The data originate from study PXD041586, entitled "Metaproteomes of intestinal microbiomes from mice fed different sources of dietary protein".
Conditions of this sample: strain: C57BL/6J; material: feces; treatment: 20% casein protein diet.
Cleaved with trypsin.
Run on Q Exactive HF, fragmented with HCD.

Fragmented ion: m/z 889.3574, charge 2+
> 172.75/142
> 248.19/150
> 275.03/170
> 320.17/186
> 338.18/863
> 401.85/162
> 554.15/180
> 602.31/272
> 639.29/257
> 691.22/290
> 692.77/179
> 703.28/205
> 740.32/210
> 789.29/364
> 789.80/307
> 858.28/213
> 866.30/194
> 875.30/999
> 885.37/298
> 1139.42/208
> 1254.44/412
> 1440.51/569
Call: SLHWDTYPSHC[+57.0215]NTC[+57.0215]
P(correct): 0.90
Alternative assignments: n/a
Mods: carbamidomethylation on C11 and carbamidomethylation on C14 | Formula: C75H104N22O25S2 | Calculated monoisotopic mass: 1776.6984 Da | Precursor mass error: +1.0 ppm | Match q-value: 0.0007 | Protein: Zymogen granule membrane protein 16 (Zg16, Q8K0C5) | Position in protein: 154-167 | Neutral mass: 1776.700 Da | Cleavage: one end was not made by the enzyme | Residues the ladder does not order: S1-L2, P8-S9, N12-C14
Assignments:
b3-18: 320.17
b3: 338.18
y4: 554.15
b5: 639.29
y5: 691.22
b11^2+: 692.77
b6: 740.32
y12^2+: 789.29
y7-17: 858.28
y7: 875.30
b7-18: 885.37
y9: 1139.42
y10: 1254.44
y11: 1440.51